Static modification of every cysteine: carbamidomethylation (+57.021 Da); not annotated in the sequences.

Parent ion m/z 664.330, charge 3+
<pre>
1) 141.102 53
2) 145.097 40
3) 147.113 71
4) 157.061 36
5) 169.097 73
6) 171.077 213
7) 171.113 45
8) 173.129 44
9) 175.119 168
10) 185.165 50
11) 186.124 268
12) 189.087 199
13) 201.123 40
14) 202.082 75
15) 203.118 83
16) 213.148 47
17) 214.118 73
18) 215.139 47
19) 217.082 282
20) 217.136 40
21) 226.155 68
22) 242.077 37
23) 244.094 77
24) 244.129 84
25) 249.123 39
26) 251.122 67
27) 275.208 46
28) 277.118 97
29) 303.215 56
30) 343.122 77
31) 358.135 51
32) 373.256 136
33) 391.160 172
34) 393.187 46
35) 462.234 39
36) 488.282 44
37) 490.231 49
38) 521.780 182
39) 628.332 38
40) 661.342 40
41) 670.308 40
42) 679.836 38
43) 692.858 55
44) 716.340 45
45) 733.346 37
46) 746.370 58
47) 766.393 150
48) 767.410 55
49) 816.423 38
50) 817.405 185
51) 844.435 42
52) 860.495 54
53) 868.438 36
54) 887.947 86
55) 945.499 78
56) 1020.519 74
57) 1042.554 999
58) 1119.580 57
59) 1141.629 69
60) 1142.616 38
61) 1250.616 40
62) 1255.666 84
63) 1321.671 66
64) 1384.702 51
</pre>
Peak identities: {"147.113": "y1 +K", "275.208": "y2 +K", "860.495": "y8", "1020.519": "y9 +C", "1119.580": "y10 +V", "1250.616": "y11 +M", "1321.671": "y12 +A", "661.342": "y12^2", "214.118": "b2 +NV", "670.308": "b6", "766.393": "y14-NH3^2", "186.124": "a2"}
Putative peptide: NVNDQVAMVCSQLAADKK
Confidence: 90%
Modified residues: only the fixed ones | Bond coverage: 8 of 17 | Protein match: Palmitoyl-protein thioesterase 1 (DPMN_073925, A0A9D3YHP5) | Organism: Dreissena polymorpha | Order not fixed by the main ion series: N1-V2, N3-V6, S11-D16

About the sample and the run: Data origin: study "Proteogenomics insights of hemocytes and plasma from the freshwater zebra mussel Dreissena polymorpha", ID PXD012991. Origin (species): Dreissena polymorpha. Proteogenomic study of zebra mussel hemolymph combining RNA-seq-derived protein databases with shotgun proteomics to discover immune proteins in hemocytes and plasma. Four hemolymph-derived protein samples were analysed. enzyme=trypsin. These spectra were measured on Q Exactive.